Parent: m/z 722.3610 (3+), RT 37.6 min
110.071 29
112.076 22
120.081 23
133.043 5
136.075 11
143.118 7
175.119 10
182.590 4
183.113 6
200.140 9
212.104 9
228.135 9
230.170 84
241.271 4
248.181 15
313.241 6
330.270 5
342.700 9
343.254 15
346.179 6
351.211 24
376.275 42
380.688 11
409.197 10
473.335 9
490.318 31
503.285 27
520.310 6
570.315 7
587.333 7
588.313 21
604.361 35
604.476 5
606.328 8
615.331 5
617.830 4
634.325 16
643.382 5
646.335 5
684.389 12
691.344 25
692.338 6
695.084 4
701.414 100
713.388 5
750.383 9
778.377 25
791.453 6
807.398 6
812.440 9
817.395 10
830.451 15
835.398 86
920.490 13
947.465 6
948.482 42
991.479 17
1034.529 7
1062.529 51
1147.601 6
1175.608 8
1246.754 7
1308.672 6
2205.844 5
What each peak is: {"376.275": "y1 +K[+229.1629]", "490.318": "y2 +N", "604.361": "y3 +N", "701.414": "y4 +P", "351.211": "y4++", "830.451": "y5 +E", "343.254": "b1 +[+229.1629]-L", "503.285": "b2 +C[+57.0215]", "634.325": "b3 +M", "691.344": "b4 +G", "778.377": "b5 +S", "835.398": "b6 +G", "948.482": "b7 +L", "1062.529": "b8 +N", "1175.608": "b9 +L", "587.333": "y3-NH3", "684.389": "y4-NH3", "342.700": "y4-NH3++", "812.440": "y5-H2O", "817.395": "b6-H2O", "606.328": "a3", "750.383": "a5", "920.490": "a7", "1034.529": "a8", "200.140": "internal-LN-CO", "212.104": "internal-PN", "228.135": "internal-LN", "133.043": "imm C(cam)", "230.170": "tag ion"}
Candidate: [+229.1629]-LC[+57.0215]MGSGLNLC[+57.0215]EPNNK[+229.1629]
Match confidence: good
Modified residues: a TMT 6/10/11-plex tag on the N-terminus, carbamidomethylation on C2, carbamidomethylation on C10 and a TMT 6/10/11-plex tag on K15; Elemental formula: C84[13C]8H155N23[15N]2O28S3; Theoretical neutral mass: 2164.0845 Da; Error: -10.7 ppm; Backbone bonds with an ion: 14 of 14; Neutral mass: 2164.061 Da; Order taken from the database: none

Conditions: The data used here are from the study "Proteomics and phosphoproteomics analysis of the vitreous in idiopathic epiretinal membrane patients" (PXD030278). The sample under study is from Homo sapiens. The study characterizes the vitreous proteome and phosphoproteome of patients with idiopathic epiretinal membrane, compared with patients with idiopathic macular hole as controls, to find fibrosis-related biomarkers and therapeutic targets. Samples were TMT-labelled and pooled, with parallel reaction monitoring used for verification. Sample conditions: material: vitreous humor. The proteins had been digested by trypsin. The spectra come from Orbitrap Exploris 480, and fragmentation was by HCD.